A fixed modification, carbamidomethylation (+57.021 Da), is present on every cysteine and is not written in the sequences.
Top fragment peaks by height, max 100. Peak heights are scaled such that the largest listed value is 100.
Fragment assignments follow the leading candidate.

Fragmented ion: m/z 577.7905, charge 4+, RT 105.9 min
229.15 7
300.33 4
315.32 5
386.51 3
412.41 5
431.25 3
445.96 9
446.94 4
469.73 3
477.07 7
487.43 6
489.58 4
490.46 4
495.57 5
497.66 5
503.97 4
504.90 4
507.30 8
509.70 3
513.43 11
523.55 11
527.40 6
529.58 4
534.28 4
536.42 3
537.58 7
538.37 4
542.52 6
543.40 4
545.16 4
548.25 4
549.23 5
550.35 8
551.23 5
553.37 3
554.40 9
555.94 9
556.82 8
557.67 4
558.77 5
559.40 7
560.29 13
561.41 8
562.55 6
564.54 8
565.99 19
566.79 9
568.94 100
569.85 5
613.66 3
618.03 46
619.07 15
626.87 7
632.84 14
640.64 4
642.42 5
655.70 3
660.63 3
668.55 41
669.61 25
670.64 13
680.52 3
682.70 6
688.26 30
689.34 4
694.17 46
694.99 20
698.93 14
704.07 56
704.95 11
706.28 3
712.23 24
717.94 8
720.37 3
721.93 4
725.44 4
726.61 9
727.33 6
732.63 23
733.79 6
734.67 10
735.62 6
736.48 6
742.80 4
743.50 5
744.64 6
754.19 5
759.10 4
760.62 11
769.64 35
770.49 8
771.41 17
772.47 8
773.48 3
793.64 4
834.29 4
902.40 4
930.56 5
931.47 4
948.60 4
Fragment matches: 618.03 [y11++], 668.55 [y12++ +T], 445.96 [y12+++], 704.07 [y13++ +A], 769.64 [y14++ +M], 632.84 [y17+++ +NDE], 694.17 [y19+++ +AL], 732.63 [y20+++ +D], 229.15 [b2 +ID], 527.40 [b5 +ALN], 642.42 [b6 +D], 771.41 [b7 +E], 902.40 [b8 +M], 760.62 [y14-H2O++], 772.47 [b7 M+1]
Leading candidate: IDALNDEMATPLHIAAAYNHK
Match probability: 0.99
Modifications: none
Chemical formula: C101H158N28O32S
Precursor mass error: +0.5 ppm

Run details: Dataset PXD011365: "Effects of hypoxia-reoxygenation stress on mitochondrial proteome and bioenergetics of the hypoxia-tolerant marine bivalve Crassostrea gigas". The sample was obtained from Magallana gigas. Recorded for this sample: material: gill mitochondria; extract: phosphoprotein-enriched mitochondrial proteins. Proteins were digested with trypsin. Fragmented using CID. Fragment m/z values are accurate only to about 0.5.